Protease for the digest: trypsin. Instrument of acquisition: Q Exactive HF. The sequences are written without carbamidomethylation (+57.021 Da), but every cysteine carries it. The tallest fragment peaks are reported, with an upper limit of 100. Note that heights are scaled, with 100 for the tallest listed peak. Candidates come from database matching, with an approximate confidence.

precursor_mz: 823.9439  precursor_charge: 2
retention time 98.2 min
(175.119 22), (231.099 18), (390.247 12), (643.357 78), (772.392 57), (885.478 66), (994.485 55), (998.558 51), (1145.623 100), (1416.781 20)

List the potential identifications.
TETGLFLLEGPQSVR
ID confidence: 99%
Other contenders: n/a

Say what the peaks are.
175.119 (y1) | 231.099 (b2) | 643.357 (y6) | 772.392 (y7) | 885.478 (y8) | 998.558 (y9) | 1145.623 (y10) | 1416.781 (y13)